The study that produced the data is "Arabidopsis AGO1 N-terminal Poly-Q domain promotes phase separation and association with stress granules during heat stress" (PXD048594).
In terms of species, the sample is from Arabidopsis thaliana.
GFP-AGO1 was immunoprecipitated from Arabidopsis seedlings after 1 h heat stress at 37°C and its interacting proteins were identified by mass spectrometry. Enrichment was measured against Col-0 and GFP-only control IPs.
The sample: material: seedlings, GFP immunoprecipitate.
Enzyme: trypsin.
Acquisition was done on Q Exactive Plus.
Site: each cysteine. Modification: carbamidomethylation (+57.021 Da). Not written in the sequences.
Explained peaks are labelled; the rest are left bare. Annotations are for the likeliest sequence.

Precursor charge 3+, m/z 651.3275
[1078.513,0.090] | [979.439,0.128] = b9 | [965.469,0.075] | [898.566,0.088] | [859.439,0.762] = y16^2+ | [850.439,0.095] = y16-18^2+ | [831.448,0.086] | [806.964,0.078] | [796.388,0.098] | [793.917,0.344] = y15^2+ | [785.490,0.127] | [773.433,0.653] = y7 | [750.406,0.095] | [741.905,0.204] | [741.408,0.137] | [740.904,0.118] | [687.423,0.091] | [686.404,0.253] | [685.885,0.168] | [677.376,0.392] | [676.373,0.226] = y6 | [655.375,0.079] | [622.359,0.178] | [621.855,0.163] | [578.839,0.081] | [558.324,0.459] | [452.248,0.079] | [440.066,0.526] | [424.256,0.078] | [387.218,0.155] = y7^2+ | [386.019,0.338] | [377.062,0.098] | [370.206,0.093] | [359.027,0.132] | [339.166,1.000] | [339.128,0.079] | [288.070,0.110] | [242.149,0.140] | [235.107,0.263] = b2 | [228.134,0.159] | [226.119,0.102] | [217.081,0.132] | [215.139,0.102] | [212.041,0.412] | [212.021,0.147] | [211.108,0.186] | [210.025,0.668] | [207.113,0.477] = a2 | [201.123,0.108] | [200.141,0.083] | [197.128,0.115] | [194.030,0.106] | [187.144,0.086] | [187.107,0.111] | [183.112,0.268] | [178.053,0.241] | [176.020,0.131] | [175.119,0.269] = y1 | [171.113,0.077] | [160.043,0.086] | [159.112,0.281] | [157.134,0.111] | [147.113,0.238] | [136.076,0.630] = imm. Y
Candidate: AYMGSRPSEVTPSMLGLR
P(correct): 90%
Not ruled out: -
Mass error: -2.5 ppm
Share of listed intensity explained: 29%
Bonds covered: 6 of 17
Order not shown by the fragments: A1-Y2, G4-E9, V10-T11, S13-L17